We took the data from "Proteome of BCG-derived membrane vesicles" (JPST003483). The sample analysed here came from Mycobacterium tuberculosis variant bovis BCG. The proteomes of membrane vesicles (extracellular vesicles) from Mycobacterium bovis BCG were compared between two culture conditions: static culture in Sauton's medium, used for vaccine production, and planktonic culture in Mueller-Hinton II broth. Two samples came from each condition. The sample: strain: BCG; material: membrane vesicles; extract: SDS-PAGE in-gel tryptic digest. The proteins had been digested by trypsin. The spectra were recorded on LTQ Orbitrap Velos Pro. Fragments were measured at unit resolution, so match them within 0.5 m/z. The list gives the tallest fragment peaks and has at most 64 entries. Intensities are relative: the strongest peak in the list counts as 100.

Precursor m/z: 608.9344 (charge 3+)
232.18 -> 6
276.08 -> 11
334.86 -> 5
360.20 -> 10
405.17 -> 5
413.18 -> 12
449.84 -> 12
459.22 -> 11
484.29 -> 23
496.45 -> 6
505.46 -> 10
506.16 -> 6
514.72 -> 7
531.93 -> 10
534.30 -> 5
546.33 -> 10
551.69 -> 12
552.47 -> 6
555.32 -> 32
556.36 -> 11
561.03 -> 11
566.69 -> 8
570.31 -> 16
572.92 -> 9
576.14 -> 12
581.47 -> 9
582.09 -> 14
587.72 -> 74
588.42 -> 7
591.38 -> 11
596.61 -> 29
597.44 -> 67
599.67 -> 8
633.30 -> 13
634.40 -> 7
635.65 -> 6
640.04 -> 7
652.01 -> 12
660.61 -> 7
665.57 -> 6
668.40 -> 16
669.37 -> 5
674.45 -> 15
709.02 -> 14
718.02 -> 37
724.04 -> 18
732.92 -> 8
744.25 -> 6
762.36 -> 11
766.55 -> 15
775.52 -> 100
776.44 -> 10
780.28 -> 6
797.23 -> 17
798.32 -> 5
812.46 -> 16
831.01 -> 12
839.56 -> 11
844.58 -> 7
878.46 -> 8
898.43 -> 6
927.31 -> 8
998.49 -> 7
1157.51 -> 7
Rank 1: M[Oxidation]QDNW[Dioxidation]GFTELAAHTR
Estimated probability: 90%
Close rivals: none
PTMs: oxidation on M1 and dioxidation on W5
Formula: C77H113N23O27S
Error: -4.6 ppm
Matched intensity: 42%
Bonds covered: 10 of 14
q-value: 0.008
Observed mass: 1823.781 Da
Ions assigned: 413.18 (y3), 484.29 (y4), 555.32 (y5), 668.40 (y6), 334.86 (y6²⁺), 898.43 (y8), 449.84 (y8²⁺), 551.69 (y10²⁺), 718.02 (y12²⁺), 839.56 (y14²⁺), 276.08 (b2), 780.28 (b6), 927.31 (b7), 1157.51 (b9), 652.01 (y11-H2O²⁺), 709.02 (y12-H2O²⁺), 762.36 (b6-H2O), 570.31 (b9-H2O²⁺), 766.55 (b13-H2O²⁺ or y13-H2O²⁺), 775.52 (y13²⁺ or b13²⁺), 556.36 (y5 M+1), 669.37 (y6 M+1)